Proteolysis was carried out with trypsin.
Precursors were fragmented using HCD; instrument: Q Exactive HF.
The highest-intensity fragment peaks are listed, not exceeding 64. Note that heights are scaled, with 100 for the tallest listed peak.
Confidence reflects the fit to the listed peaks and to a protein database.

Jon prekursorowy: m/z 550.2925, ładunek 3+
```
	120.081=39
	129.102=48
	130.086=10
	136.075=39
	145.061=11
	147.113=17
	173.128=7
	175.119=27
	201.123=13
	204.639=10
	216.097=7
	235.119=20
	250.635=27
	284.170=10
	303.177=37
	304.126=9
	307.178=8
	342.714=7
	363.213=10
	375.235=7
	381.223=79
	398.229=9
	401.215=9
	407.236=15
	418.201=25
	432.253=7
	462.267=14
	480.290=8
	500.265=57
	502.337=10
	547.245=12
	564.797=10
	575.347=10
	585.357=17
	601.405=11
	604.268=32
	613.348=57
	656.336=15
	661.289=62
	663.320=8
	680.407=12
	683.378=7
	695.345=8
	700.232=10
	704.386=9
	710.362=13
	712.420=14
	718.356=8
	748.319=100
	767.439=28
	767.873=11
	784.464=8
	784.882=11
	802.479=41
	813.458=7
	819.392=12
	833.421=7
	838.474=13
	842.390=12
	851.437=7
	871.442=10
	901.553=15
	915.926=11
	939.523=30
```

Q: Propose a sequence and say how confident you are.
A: {"KLLFVGSGVSGGEDGAR": "very high"}

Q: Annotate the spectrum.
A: 120.08 -> imm(F), 175.12 -> y1, 303.18 -> y3, 418.20 -> y4, 502.34 -> b4, 547.25 -> y5, 601.41 -> b5, 604.27 -> y6, 661.29 -> y7, 695.35 -> y15-H2O++, 748.32 -> y8, 784.46 -> b8-H2O, 802.48 -> b8, 901.55 -> b9
Likely also present: RVPM(ox)IVTASSLVPHK, charge 3, m/z 550.98; its peaks: 147.11 -> y1, 284.17 -> y2, 381.22 -> y3, 480.29 -> y4, 500.27 -> b4, 613.35 -> b5, 680.41 -> y6, 712.42 -> b6, 767.44 -> y7, 813.46 -> b7, 838.47 -> y8, 939.52 -> y9